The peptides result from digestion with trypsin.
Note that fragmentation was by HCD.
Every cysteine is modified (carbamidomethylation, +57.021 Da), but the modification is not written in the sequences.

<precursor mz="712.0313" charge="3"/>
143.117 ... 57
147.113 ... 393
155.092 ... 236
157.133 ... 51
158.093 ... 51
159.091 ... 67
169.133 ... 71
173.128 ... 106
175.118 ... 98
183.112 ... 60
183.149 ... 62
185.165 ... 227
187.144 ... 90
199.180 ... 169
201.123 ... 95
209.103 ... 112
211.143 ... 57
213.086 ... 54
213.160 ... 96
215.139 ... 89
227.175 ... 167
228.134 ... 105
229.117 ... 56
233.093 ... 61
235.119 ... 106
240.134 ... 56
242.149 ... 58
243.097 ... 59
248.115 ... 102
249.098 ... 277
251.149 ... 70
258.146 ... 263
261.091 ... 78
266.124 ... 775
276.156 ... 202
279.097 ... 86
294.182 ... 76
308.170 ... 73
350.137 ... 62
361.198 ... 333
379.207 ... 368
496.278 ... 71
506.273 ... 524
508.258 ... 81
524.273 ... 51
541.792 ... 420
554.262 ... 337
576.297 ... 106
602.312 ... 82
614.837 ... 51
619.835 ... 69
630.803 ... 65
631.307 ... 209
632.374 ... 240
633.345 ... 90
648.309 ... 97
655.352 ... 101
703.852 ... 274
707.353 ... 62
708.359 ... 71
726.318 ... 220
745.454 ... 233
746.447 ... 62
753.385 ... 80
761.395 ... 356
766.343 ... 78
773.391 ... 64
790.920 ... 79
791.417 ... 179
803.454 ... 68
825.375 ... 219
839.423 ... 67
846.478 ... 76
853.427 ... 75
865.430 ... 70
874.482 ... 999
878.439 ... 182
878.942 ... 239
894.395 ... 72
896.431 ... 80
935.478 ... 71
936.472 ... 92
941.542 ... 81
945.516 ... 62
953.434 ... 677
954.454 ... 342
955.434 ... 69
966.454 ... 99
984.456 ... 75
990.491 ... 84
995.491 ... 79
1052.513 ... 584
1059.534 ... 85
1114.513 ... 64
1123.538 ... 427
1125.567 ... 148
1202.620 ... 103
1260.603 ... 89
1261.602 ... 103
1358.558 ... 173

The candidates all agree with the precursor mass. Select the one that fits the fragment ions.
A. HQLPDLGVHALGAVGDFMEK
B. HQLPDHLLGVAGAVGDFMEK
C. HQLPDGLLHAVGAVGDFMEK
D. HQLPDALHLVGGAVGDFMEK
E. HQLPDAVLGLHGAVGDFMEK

Answer: C, HQLPDGLLHAVGAVGDFMEK.

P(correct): 99%
Marked peaks: y_1 = 147.11 | LP-28 internal = 183.15 | LL-28 internal = 199.18 | HA internal = 209.10 | LP internal = 211.14 | PD internal = 213.09 | LL internal = 227.18 | AVG internal = 228.13 | ME-28 internal = 233.09 | QL internal = 242.15 | b_2-18 = 248.12 | b_2-17 = 249.10 | LH internal = 251.15 | y_2-18 = 258.15 | ME internal = 261.09 | b_2 = 266.12 | y_2 = 276.16 | HAV internal = 308.17 | b_3-18 = 361.20 | b_3 = 379.21 | PDGLL internal = 496.28 | b_9^2 = 506.27 | b_10^2 = 541.79 | y_4 = 554.26 | b_12^2 = 619.84 | y_12^2 = 630.80 | b_6 = 648.31 | b_13^2 = 655.35 | y_6 = 726.32 | b_7 = 761.40 | b_16^2 = 790.92 | y_7 = 825.38 | a_8 = 846.48 | b_8 = 874.48 | y_17^2 = 878.44 | y_17^2 13C = 878.94 | y_8 = 896.43 | y_9 = 953.43 | y_19-17^2 = 990.49 | y_10 = 1052.51 | y_11 = 1123.54 | y_12 = 1260.60 | y_12 13C = 1261.60